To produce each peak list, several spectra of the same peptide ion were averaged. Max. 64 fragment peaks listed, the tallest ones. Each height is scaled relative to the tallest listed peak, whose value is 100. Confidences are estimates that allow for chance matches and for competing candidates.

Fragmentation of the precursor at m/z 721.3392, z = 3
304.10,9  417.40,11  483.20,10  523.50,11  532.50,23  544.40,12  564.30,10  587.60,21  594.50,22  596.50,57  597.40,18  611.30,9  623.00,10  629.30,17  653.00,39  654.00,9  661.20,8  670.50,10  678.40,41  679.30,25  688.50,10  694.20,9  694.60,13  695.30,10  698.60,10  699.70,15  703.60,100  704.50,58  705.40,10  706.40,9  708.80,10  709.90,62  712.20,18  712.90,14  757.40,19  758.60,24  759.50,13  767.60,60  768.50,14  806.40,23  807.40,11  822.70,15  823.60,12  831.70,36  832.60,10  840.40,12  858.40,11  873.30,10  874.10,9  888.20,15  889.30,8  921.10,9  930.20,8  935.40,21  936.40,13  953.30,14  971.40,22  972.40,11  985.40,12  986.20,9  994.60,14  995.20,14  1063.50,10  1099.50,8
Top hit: EEELQQTLQQEQNM(ox)LER [0.99]
Chemical formula: C87H144N26O36S
Calculated monoisotopic mass: 2160.9957 Da
Bonds covered: 14 of 16
Protein: Plectin (Plec, P30427)
Location: 2202-2218
Protein's organism: Rattus norvegicus
Marked peaks:
y11 2+: 703.60
y12 2+: 767.60
y9 2+: 596.50
y5: 678.40
y10 2+: 653.00
y13 2+: 831.70
y8 2+: 532.50
y6: 806.40
b8: 971.40
y7: 935.40
b6: 757.40
b5: 629.30
y14 2+: 888.20
b16 2+: 994.60
y7 iso1: 936.40
b7-H2O: 840.40
y6 iso1: 807.40
b8 iso1: 972.40
y3: 417.40
b7: 858.40
y8: 1063.50
y4: 564.30
b4-H2O: 483.20
y2: 304.10
b5-H2O: 611.30
b15-H2O 2+: 921.10
b9: 1099.50
y5-NH3: 661.20
b15 2+: 930.20

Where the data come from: Organism: Rattus norvegicus. Fragmentation | CID. The fragment scans are low resolution (about ±0.5 m/z).